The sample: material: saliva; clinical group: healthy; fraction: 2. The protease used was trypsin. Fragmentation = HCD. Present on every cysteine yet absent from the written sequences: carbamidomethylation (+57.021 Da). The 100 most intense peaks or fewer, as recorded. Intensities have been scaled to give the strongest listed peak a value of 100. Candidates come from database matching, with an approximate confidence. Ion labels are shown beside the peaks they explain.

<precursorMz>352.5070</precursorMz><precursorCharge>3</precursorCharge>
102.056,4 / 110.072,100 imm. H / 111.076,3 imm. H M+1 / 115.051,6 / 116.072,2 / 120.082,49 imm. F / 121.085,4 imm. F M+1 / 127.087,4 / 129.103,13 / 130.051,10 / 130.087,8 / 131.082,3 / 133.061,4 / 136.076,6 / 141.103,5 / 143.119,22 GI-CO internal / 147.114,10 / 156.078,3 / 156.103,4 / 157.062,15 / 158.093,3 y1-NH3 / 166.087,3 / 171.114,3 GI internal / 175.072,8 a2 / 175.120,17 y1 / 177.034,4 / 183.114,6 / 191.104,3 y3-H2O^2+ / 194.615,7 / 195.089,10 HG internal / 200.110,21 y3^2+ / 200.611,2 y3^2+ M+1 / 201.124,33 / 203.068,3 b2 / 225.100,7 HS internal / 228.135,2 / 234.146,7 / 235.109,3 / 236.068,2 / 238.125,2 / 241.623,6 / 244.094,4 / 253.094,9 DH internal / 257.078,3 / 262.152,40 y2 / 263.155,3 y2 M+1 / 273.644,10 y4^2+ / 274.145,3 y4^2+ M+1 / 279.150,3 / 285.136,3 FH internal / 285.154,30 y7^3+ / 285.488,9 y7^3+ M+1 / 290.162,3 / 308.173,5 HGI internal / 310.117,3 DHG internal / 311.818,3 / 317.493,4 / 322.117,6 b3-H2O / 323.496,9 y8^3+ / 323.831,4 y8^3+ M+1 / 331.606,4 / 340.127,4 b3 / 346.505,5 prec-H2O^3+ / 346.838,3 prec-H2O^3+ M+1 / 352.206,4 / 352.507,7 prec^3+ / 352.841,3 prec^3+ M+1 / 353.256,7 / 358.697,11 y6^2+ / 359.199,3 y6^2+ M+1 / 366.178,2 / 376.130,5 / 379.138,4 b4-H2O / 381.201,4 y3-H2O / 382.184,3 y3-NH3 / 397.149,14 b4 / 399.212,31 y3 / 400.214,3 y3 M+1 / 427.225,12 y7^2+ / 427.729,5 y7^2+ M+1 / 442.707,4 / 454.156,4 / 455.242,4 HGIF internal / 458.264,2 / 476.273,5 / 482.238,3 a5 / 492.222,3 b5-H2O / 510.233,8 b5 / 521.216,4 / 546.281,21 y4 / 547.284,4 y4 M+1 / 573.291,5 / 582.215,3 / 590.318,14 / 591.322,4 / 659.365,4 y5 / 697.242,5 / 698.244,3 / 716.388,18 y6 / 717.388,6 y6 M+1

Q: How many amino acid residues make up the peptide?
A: Residues: 9.

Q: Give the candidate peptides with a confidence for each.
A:
  SDHGIFHSR, probability 0.99